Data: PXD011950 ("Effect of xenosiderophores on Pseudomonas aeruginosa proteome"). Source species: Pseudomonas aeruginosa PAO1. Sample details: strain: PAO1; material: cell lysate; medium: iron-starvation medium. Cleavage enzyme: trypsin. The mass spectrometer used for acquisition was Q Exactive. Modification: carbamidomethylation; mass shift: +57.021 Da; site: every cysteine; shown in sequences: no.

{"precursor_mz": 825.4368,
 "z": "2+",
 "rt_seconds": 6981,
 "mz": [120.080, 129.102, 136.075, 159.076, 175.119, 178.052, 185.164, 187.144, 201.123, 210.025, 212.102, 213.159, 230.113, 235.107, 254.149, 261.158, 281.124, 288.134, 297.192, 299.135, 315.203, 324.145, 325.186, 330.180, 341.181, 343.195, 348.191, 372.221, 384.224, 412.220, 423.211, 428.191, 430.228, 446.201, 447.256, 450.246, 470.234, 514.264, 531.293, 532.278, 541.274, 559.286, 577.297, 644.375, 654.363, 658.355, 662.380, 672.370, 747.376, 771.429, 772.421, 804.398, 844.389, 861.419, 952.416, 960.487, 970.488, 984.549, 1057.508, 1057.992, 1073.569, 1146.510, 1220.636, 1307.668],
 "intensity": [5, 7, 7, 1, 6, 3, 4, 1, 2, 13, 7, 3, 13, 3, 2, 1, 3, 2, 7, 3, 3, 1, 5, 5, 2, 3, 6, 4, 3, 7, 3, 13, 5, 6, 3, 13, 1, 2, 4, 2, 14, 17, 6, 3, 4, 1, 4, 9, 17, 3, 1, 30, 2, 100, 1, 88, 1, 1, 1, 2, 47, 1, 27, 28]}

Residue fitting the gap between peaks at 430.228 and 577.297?
Here the gap is 147.069, a match for phenylalanine (F) with its residue mass of 147.068.

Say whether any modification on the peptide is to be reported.
Modifications to report: none.

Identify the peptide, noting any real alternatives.
AGTLSFIVGGPAEGFAR, 0.99

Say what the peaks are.
  120.08 imm(F)
  159.08 int(GT)
  175.12 y1
  185.16 int(IV-CO)
  201.12 int(LS)
  212.10 b3-H2O
  213.16 int(IV)
  230.11 b3
  235.11 int(SF)
  261.16 int(FI)
  315.20 a4
  325.19 b4-H2O
  330.18 int(LSF-H2O)
  343.20 b4
  348.19 int(LSF)
  412.22 b5-H2O
  430.23 b5
  447.26 int(SFIV)
  450.25 y4
  559.29 b6-H2O
  577.30 b6
  672.37 b7-H2O
  747.38 y7
  771.43 b8-H2O
  804.40 y8
  844.39 y9-NH3
  861.42 y9
  960.49 y10
  1073.57 y11
  1220.64 y12
  1307.67 y13

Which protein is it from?
3-hydroxyisobutyrate dehydrogenase (mmsB, P28811), residues 130 to 146.

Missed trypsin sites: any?
No.